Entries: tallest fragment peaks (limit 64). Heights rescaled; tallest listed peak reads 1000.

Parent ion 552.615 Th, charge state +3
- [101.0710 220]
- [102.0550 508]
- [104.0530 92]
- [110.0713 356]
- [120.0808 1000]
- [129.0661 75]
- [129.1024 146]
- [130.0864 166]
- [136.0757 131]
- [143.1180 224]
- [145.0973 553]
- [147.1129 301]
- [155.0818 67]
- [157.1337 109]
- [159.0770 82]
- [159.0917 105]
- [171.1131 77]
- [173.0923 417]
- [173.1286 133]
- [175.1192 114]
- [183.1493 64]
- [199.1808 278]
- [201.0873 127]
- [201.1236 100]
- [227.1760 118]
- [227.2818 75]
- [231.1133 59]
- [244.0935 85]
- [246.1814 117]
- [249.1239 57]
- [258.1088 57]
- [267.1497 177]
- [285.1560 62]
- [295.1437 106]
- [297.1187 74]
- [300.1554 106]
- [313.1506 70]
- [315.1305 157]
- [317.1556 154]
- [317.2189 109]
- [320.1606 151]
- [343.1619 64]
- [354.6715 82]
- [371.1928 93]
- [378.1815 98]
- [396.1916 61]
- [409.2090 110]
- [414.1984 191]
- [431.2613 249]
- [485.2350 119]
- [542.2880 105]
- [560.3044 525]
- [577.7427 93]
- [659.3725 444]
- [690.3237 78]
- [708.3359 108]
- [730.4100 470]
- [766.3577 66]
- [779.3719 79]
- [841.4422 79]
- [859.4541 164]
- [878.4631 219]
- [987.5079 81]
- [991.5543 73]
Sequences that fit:
1. TAFFTTGAEAVENAVK [99%]
Chemical formula: C74H114N18O25 | Explained intensity: 75% | Bonds covered: 11 of 15 | Measured neutral mass: 1654.823 Da
Peak labels: 120.0808 -> imm. F, 145.0973 -> a2, 560.3044 -> y5, 102.0550 -> imm. E, 730.4100 -> y7, 659.3725 -> y6, 173.0923 -> b2, 147.1129 -> y1, 431.2613 -> y4, 143.1180 -> internal-AV-CO, 101.0710 -> internal-GA-CO, 414.1984 -> internal-AVEN, 267.1497 -> internal-FF-CO, 130.0864 -> y1-NH3, 859.4541 -> y8, 315.1305 -> internal-ENA, 320.1606 -> b3, 129.1024 -> y1-H2O, 201.0873 -> internal-AE, 246.1814 -> y2, 317.2189 -> y3, 708.3359 -> b7-H2O, 300.1554 -> internal-EAV, 295.1437 -> internal-FF, 542.2880 -> y5-H2O, 378.1815 -> internal-FFT-H2O, 371.1928 -> internal-AEAV, 244.0935 -> internal-EN, 159.0770 -> internal-TG, 987.5079 -> y10, 779.3719 -> b8-H2O, 841.4422 -> y8-H2O, 171.1131 -> internal-AV, 129.0661 -> internal-GA, 297.1187 -> internal-ENA-H2O, 155.0818 -> b2-H2O, 343.1619 -> internal-VEN, 285.1560 -> internal-NAV, 396.1916 -> internal-FFT, 231.1133 -> internal-FT-H2O, 258.1088 -> internal-GAE, 249.1239 -> internal-FT

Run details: Enzymatic digestion was performed using trypsin. Fragmentation | HCD.